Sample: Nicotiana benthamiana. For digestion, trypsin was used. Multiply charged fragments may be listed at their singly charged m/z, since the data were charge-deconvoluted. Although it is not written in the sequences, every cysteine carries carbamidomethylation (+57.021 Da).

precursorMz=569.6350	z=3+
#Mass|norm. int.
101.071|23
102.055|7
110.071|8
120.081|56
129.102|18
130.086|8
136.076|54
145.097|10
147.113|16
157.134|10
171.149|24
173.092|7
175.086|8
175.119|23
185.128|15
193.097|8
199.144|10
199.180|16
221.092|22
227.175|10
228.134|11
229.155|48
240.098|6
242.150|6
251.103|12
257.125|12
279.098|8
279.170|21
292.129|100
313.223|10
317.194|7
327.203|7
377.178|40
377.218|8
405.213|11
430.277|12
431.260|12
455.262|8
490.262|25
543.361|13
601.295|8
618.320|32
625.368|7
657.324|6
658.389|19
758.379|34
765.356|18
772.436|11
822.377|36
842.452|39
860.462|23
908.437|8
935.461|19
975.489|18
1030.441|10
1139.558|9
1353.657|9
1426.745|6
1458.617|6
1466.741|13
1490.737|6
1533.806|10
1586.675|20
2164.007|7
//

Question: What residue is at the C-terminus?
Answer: Arginine, i.e. R.

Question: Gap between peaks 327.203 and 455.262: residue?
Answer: The interval measures 128.059 and matches glutamine (Q), residue mass 128.059.

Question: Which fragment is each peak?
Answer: y1 (175.119), y3 (377.178), y4 (490.262), y5 (618.320), y6 (765.356), y7 (822.377), y8 (935.461), y10 (1139.558), b2 (199.144), b3 (327.203), b4 (455.262), b6 (625.368), b7 (772.436), y5-NH3 (601.295), y7-CH4SO (758.379), y13-H2O (1490.737), a2 (171.149), imm(Q) (101.071), imm(F) (120.081)

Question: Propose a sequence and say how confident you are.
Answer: VVQQIGFLGM[Oxidation]QISDR, probability 99%

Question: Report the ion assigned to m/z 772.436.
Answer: m/z 772.436 represents b7, namely the first 7 residues (VVQQIGF), charge 1+.

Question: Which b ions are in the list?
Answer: b2, b3, b4, b6 and b7.

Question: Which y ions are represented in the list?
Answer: y1, y3, y4, y5, y6, y7, y8 and y10.

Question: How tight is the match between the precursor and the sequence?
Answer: The deviation from the calculated m/z of 569.6347 is +0.6 ppm.